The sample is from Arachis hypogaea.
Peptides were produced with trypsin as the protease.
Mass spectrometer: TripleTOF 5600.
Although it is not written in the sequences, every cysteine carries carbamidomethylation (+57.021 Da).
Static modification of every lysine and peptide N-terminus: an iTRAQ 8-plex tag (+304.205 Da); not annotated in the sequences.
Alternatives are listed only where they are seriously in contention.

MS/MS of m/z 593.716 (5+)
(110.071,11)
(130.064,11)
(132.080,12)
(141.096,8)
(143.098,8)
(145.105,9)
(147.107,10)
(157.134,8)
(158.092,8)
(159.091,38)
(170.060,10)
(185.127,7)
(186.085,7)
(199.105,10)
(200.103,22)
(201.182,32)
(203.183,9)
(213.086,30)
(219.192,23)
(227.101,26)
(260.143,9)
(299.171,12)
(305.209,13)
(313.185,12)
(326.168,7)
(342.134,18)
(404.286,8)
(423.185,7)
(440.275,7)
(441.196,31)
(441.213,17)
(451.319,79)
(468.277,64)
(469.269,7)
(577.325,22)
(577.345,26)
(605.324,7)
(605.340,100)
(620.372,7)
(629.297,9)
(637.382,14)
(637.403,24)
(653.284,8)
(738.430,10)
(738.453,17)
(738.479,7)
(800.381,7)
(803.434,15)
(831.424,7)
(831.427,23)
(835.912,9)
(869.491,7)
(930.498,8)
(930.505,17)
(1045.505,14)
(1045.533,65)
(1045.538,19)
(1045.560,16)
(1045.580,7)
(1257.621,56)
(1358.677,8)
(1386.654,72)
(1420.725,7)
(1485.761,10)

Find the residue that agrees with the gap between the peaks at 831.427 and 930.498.
The gap equals 99.071 and corresponds to valine (V), which has a residue mass of 99.068.

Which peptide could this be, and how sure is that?
YHPEVDPDEVNALAQLMTWK
Confidence in the match: firm, 99%

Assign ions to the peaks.
605.340 is b2+ | 451.319 is y1+ | 1386.654 is b9+ | 1045.533 is b6+ | 468.277 is b1+ | 1257.621 is b8+ | 159.091 is immonium W | 213.086 is internal-DP | 577.345 is a2+ | 637.403 is y2+ | 831.427 is b4+ | 200.103 is internal-AQ | 342.134 is internal-PDE | 738.453 is y3+ | 803.434 is a4+ | 299.171 is internal-NAL | 110.071 is immonium H | 835.912 is b12++ | 629.297 is b8++ | 930.498 is b5+ | 653.284 is internal-PEVDPD | 440.275 is a1+ | 800.381 is b11++ | 869.491 is y4+ | 620.372 is y2-NH3+

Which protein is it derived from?
Glutamate dehydrogenase (Ahy_A06g029260, A0A445CSV5), residues 71 to 90; number of other genes with the same peptide: 2.

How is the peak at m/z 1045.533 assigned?
m/z 1045.533 is identified as b6+, representing the first 6 residues (YHPEVD), charge 1+.

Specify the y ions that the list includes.
y1, y2, y3 and y4.